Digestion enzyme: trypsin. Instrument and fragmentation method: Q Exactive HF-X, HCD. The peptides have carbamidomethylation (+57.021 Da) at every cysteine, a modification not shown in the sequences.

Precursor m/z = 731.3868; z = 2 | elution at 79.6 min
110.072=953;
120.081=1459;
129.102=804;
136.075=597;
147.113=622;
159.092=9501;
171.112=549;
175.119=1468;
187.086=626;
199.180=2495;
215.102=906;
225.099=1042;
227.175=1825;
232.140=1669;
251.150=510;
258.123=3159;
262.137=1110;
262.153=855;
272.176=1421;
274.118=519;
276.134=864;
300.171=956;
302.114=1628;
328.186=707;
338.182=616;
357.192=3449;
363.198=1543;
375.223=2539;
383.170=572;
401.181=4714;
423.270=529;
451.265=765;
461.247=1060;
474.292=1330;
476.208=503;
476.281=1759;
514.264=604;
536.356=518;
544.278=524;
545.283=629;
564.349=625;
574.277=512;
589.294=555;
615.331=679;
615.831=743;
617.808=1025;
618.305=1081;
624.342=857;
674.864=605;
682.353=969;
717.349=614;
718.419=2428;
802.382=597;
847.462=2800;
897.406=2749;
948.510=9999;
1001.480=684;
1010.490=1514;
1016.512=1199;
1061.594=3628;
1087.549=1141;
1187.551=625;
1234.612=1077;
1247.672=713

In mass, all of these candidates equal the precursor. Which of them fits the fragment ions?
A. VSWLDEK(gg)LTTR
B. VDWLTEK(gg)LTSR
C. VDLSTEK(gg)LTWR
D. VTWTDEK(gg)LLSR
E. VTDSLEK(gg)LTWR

Candidate B: VDWLTEK(gg)LTSR. The matched b and y ions number 1 for A, 13 for B, 5 for C, 4 for D and 1 for E.

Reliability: confident, 99%
Assigned peaks: y1 175.12, y2 262.15, y3 363.20, y4 476.28, y5 718.42, y6 847.46, y7 948.51, y8 1061.59, y9 1247.67, y9++ 624.34, b2 215.10, b3 401.18, b4 514.26, y9-H2O++ 615.33, y9-NH3++ 615.83, b3-H2O 383.17, int(WL-CO) 272.18, int(DW-CO) 274.12, int(WL) 300.17, int(DW) 302.11, imm. W 159.09